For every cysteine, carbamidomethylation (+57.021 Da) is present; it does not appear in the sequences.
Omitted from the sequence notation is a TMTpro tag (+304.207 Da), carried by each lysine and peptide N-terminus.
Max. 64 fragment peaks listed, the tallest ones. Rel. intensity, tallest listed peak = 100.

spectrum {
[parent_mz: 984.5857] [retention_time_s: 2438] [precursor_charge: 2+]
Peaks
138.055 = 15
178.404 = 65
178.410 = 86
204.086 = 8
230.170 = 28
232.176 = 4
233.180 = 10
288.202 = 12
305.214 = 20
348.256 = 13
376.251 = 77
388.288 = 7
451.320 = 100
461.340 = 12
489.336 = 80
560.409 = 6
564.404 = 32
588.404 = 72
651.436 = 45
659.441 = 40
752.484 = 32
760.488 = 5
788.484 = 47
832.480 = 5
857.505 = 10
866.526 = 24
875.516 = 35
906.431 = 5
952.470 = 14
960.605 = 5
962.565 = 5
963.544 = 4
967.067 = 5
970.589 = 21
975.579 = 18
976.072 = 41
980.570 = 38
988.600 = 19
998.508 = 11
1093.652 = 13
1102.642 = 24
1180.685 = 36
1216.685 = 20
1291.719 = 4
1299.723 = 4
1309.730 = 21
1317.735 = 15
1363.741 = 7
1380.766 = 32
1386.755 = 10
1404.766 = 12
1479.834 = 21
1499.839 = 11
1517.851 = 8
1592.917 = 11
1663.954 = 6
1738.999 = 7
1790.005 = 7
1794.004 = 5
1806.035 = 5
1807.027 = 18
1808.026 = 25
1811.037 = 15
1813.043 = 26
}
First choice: AIVAESLNNTSIK (firm)
Modifications: only the fixed ones | Precursor error: +1.0 ppm | Backbone bonds with an ion: 12 of 12 | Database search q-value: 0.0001 | Source protein: Replication factor C subunit 1 (RFC1, P35251) | Position in protein: 688-700 | Species: Homo sapiens | Precursor neutral mass: 1967.157 Da
Fragment annotation:
| m/z | ion |
|---|---|
| 451.320 | y1 |
| 564.404 | y2 |
| 651.436 | y3 |
| 752.484 | y4 |
| 866.526 | y5 |
| 980.570 | y6 |
| 1093.652 | y7 |
| 1180.685 | y8 |
| 1309.730 | y9 |
| 1380.766 | y10 |
| 1479.834 | y11 |
| 1592.917 | y12 |
| 376.251 | b1 |
| 489.336 | b2 |
| 588.404 | b3 |
| 659.441 | b4 |
| 788.484 | b5 |
| 875.516 | b6 |
| 988.600 | b7 |
| 1102.642 | b8 |
| 1216.685 | b9 |
| 1317.735 | b10 |
| 1404.766 | b11 |
| 1517.851 | b12 |
| 962.565 | y6-H2O |
| 963.544 | y6-NH3 |
| 1291.719 | y9-H2O |
| 1363.741 | y10-NH3 |
| 857.505 | b6-H2O |
| 970.589 | b7-H2O |
| 1299.723 | b10-H2O |
| 1386.755 | b11-H2O |
| 1499.839 | b12-H2O |
| 348.256 | a1 |
| 461.340 | a2 |
| 560.409 | a3 |
| 760.488 | a5 |
| 960.605 | a7 |
| 975.579 | prec-H2O++ |
| 976.072 | prec-NH3++ |
| 305.214 | intact tag |

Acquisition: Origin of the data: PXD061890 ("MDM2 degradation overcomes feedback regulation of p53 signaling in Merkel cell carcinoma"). Material from Homo sapiens was analysed. The digestion used trypsin. The mass spectrometer used was Orbitrap Fusion Lumos, with HCD as the fragmentation method.